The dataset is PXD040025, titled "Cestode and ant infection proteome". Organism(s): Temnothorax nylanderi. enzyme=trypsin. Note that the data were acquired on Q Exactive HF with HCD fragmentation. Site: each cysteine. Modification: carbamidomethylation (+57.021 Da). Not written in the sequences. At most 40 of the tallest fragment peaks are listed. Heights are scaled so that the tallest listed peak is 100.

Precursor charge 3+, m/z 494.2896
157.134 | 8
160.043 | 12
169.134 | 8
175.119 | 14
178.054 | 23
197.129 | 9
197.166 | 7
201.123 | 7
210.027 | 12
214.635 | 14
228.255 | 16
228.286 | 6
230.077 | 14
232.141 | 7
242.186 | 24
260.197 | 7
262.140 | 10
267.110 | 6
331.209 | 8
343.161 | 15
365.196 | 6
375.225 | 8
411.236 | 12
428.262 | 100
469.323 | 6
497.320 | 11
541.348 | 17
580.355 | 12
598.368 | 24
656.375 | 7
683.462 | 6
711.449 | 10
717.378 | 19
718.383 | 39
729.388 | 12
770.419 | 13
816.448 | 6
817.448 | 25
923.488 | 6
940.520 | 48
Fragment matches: 175.119 y1 +R, 232.141 y2 +G, 331.209 y3 +V, 428.262 y4 +P, 214.635 y4(2+), 541.348 y5 +L, 656.375 y6 +D, 770.419 y7 +N, 497.320 b4, 598.368 b5 +T, 711.449 b6 +I, 940.520 b8 +ND, 411.236 y4-NH3, 580.355 b5-H2O, 923.488 b8-NH3, 469.323 a4, 683.462 a6, 169.134 internal-PV-CO, 197.129 internal-PV, 201.123 internal-VT, 230.077 internal-ND, 343.161 internal-IND
Candidates, best first: {"LRQVTINDLPVGR": "90%"}
Modifications: none | Calculated mass: 1479.8522 Da | Bonds covered: 9 of 12 | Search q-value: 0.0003 | Stretches of unproven order: L1-V4